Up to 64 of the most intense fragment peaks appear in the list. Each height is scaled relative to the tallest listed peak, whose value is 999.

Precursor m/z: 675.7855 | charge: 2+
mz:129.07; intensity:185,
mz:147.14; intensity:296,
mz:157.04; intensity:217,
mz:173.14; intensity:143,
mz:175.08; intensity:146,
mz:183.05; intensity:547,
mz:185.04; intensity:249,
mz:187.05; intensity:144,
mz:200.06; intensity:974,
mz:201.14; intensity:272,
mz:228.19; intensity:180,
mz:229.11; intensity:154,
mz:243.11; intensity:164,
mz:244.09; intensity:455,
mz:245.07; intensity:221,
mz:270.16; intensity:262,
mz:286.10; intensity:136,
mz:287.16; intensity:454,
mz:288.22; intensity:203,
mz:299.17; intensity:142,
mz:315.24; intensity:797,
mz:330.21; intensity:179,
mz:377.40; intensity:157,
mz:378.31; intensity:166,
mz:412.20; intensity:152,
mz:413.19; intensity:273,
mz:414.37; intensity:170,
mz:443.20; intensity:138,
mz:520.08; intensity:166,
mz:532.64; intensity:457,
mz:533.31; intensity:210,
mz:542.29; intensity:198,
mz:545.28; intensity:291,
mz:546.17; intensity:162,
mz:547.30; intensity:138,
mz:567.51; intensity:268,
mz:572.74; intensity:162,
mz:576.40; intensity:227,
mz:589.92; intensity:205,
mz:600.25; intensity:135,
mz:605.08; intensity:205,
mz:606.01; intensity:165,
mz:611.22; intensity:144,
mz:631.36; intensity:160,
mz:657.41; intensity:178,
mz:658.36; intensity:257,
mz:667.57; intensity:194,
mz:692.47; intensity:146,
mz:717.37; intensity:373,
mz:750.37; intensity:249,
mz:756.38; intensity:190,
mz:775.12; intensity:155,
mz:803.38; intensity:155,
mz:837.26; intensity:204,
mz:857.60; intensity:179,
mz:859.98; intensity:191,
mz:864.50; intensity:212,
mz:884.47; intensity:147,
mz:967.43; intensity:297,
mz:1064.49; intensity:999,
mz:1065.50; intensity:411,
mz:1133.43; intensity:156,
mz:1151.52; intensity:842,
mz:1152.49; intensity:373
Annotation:
* 147.14 = y1
* 315.24 = y3
* 545.28 = y5
* 717.37 = y7
* 864.50 = y8
* 967.43 = y9
* 1064.49 = y10
* 532.64 = y10 2+
* 1151.52 = y11
* 576.40 = y11 2+
* 200.06 = b2
* 287.16 = b3
* 1133.43 = b11
* 129.07 = y1-H2O
* 183.05 = b2-NH3
* 270.16 = b3-NH3
* 1065.50 = y10 isotope
* 1152.49 = y11 isotope
Sequences that fit:
  AQSPCFGDDDPAK	99%
PTMs: none | Molecular formula: C56H83N15O22S | Calculated monoisotopic mass: 1349.5558 Da | Precursor error: +0.5 ppm | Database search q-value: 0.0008 | Source protein: Secernin-1 (Scrn1, Q9CZC8) | Position in protein: 320-332 | Taxon: Mus musculus | Order not shown by the fragments: A1-Q2, G7-D8

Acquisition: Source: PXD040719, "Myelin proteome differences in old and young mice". The sample analysed here came from Mus musculus. Conditions of this sample: strain: C57BL/6J; material: sciatic nerve myelin fraction (pooled nerves); extract: myelin isolated by sucrose gradient ultracentrifugation. Peptides were produced with trypsin as the protease. Tandem mass spectra were obtained on Orbitrap Fusion Lumos by means of HCD fragmentation. Fragment tolerance: 0.5 m/z.